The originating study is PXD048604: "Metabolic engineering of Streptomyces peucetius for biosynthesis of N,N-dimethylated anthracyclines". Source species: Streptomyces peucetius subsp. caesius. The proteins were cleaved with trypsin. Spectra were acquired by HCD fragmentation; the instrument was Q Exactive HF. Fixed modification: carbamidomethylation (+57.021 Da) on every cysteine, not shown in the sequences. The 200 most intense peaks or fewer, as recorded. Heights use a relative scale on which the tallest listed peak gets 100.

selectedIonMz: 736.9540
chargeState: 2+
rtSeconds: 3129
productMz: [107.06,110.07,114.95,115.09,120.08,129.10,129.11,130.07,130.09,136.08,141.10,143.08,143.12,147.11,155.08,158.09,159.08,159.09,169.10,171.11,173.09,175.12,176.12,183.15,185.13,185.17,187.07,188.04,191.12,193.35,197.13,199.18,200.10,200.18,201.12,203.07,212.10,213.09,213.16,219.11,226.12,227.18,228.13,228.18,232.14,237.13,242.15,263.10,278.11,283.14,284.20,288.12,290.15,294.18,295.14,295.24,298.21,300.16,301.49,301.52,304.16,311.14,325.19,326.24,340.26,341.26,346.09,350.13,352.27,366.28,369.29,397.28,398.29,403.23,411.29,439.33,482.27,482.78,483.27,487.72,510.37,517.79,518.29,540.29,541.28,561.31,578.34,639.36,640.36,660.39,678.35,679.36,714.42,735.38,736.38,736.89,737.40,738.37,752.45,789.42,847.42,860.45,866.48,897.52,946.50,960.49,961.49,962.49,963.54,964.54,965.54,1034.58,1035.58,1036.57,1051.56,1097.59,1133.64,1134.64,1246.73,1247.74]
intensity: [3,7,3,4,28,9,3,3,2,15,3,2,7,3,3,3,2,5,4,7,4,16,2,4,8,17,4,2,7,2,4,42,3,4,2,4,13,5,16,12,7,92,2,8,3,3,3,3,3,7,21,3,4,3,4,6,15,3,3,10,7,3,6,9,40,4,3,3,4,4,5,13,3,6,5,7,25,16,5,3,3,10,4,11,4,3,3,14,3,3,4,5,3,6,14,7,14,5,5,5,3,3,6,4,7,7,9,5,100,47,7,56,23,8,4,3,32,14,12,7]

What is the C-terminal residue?
Arginine [R].

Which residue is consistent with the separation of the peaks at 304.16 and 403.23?
The interval measures 99.07 and matches valine (V), residue mass 99.07.

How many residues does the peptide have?
Residue count: 13.

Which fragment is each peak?
175.12 y1 +R
304.16 y2 +E
403.23 y3 +V
540.29 y4 +H
639.36 y5 +V
963.54 y8 +PNI
482.27 y8^2
1034.58 y9 +A
517.79 y9^2
1133.64 y10 +V
1246.73 y11 +L
227.18 b2 +LL
340.26 b3 +L
439.33 b4 +V
510.37 b5 +A
158.09 y1-17
199.18 a2
141.10 internal AP-28
143.12 internal VA-28
169.10 internal AP
171.11 internal VA
185.17 internal LV-28
212.10 internal PN
213.16 internal LV
228.13 internal NI
237.13 internal VH
283.14 internal APN
284.20 internal LVA
325.19 internal PNI
326.24 internal LLV
397.28 internal LLVA
561.31 internal PNIVH
660.39 internal PNIVHV
110.07 immonium H
129.11 immonium R
176.12 y1 isotope
200.18 a2 isotope
228.18 b2 isotope
341.26 b3 isotope
398.29 internal LLVA isotope
482.78 y8^2 isotope
518.29 y9^2 isotope
640.36 y5 isotope
964.54 y8 isotope
965.54 y8 2nd isotope
1035.58 y9 isotope
1134.64 y10 isotope
1247.74 y11 isotope

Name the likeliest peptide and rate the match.
LLLVAPNIVHVER (near certain, 99%)

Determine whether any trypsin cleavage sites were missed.
None present.

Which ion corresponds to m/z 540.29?
The m/z 540.29 peak is y4, meaning the last 4 residues (HVER), charge 1+.

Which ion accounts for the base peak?
The signal at m/z 963.54 corresponds to y8, namely the last 8 residues (PNIVHVER), charge 1+.

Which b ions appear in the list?
b2, b3, b4 and b5.